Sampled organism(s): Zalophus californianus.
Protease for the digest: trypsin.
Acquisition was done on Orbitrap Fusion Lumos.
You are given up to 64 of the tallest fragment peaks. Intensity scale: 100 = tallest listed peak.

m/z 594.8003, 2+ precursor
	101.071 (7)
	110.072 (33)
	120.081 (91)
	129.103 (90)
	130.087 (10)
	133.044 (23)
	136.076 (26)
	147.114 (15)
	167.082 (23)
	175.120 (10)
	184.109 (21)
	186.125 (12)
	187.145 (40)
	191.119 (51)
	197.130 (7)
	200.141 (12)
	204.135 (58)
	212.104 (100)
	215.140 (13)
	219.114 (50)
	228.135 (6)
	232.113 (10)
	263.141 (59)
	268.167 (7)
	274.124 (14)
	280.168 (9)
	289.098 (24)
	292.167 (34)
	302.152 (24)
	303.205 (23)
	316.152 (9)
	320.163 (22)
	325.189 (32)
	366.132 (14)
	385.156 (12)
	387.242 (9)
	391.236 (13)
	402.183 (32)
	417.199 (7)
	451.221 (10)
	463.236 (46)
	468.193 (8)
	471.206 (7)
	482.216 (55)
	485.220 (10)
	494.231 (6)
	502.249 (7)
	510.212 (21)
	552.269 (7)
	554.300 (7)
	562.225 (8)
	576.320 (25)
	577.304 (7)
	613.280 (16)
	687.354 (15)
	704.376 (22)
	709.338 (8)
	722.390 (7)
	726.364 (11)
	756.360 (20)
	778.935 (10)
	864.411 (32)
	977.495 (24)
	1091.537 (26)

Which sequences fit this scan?
PNLC[+57.0215]QLC[+57.0215]VGK
Chance of being right: 0.90

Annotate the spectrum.
ion	m/z
imm(Q)	101.071
y1-H2O	129.103
y1-NH3	130.087
imm(C(cam))	133.044
y1	147.114
a2	184.109
y2-H2O	186.125
y2	204.135
b2	212.104
y3	303.205
b3	325.189
internal LC[+57.0215]Q	402.183
y4	463.236
b4-NH3	468.193
b4	485.220
y5	576.320
b5	613.280
y6-NH3	687.354
y6	704.376
b6-NH3	709.338
b6	726.364
y7	864.411
y8	977.495
y9	1091.537

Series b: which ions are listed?
b2, b3, b4, b5 and b6.

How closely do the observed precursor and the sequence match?
theoretical_mz=594.7968; error=+5.8 ppm.